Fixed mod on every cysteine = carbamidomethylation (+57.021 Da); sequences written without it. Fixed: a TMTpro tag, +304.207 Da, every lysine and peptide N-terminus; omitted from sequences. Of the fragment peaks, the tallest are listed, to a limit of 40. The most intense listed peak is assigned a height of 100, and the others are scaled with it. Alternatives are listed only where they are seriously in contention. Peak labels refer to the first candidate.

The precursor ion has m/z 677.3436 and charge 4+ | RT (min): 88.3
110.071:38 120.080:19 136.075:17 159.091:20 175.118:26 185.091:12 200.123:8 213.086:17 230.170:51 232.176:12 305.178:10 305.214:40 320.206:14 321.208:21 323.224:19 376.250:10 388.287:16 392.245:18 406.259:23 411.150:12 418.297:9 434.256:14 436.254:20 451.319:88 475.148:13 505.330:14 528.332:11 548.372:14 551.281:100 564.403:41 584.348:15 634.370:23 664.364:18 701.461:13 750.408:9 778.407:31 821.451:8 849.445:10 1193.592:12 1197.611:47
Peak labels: 451.32 (y1 +K), 564.40 (y2 +L), 701.46 (y3 +H), 436.25 (b1 +M), 551.28 (b2 +D), 664.36 (b3 +I), 778.41 (b4 +N), 849.45 (b5 +A), 750.41 (a4), 821.45 (a5), 185.09 (int(PD-CO)), 213.09 (int(PD)), 475.15 (int(PDM[Oxidation]D)), 110.07 (immonium H), 159.09 (immonium W), 305.21 (tag ion)
Peptide: MDINAPDM[Oxidation]DVQGPDWHLK, 0.90
Formula: C106[13C]14H186N26[15N]4O36S2
Calculated mass: 2705.3439 Da
Error: +0.5 ppm
Bonds covered: 8 of 17
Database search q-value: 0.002
Taxon: Mus musculus
Neutral mass: 2705.345 Da
Residues the ladder does not order: P6-W15

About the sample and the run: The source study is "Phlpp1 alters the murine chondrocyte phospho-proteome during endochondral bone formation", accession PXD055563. The sample under study is from Mus musculus. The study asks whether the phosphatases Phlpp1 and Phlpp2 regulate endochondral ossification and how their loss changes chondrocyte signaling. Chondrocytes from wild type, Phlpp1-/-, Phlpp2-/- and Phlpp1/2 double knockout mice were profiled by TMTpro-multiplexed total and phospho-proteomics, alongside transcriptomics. Recorded for this sample: material: chondrocytes; extract: total protein (unenriched); fraction: 11. Cleavage enzyme: trypsin. The mass spectrometer used for acquisition was Orbitrap Fusion Lumos.